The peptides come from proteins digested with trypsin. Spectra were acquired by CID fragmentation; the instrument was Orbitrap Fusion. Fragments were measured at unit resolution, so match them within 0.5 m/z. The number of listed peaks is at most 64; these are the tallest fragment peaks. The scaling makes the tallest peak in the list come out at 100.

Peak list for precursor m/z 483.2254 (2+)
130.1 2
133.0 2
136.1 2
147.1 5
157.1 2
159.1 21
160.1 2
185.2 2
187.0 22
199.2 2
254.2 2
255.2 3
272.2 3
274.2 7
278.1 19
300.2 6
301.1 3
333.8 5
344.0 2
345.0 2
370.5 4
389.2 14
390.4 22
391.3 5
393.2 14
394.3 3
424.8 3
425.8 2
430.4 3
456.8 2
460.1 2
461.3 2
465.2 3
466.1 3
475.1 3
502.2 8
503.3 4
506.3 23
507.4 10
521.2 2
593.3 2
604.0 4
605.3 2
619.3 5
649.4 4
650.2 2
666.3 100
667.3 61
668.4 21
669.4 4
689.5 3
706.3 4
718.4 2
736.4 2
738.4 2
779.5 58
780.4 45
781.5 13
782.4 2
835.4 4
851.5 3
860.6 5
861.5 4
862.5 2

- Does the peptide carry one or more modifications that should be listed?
  Yes; carbamidomethylation on C4.

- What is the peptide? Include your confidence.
  DALC[+57.0215]LDMK
Assignment confidence: 0.99

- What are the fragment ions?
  {"147.1": "y1", "278.1": "y2", "393.2": "y3", "506.3": "y4", "666.3": "y5", "779.5": "y6", "390.4": "y6²⁺", "187.0": "b2", "300.2": "b3", "460.1": "b4", "159.1": "a2", "272.2": "a3", "394.3": "y3 13C", "507.4": "y4 13C"}